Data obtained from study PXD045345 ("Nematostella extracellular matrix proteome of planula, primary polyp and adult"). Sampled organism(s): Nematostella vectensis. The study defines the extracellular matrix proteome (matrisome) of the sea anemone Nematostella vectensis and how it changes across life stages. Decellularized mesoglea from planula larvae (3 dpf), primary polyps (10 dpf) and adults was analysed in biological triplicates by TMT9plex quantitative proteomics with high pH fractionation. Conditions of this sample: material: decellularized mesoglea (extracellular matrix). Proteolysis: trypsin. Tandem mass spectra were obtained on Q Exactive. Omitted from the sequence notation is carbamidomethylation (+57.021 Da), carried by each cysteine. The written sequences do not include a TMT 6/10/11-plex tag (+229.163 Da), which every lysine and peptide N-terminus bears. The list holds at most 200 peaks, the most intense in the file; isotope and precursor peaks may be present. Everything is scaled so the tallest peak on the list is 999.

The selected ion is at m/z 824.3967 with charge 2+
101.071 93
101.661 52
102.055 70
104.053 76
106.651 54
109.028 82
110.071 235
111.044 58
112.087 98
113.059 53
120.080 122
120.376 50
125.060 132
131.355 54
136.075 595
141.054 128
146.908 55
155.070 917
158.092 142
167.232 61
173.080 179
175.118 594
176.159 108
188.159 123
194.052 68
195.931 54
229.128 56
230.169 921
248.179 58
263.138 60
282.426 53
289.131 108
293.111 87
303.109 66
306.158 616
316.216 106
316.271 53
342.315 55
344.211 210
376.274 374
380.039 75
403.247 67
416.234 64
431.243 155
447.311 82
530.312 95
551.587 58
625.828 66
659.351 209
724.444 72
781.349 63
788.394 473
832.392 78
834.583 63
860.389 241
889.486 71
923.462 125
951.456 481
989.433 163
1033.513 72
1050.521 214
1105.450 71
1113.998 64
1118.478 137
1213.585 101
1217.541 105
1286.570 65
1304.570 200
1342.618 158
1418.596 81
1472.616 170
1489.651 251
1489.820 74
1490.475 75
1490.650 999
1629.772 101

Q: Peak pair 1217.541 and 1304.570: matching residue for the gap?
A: The observed gap, 87.029, agrees with the residue mass of serine (S), 87.032.

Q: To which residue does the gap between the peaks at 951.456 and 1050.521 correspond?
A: The gap is 99.065, which matches valine (V), residue mass 99.068.

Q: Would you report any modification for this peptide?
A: No, there is none to report.

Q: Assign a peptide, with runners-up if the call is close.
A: NSVEEYVYEMR, 99%

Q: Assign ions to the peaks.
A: 102.055 (imm. E); 104.053 (imm. M); 112.087 (imm. R-NH3); 136.075 (imm. Y); 158.092 (y1-NH3); 175.118 (y1); 230.169 (intact tag); 263.138 (int YV); 289.131 (y2-NH3); 293.111 (int EY); 306.158 (y2); 316.216 (a1); 344.211 (b1); 403.247 (a2); 431.243 (b2); 530.312 (b3); 659.351 (b4); 788.394 (b5); 860.389 (y6); 923.462 (a6); 951.456 (b6); 989.433 (y7); 1050.521 (b7); 1118.478 (y8); 1213.585 (b8); 1217.541 (y9); 1286.570 (y10-H2O); 1304.570 (y10); 1342.618 (b9)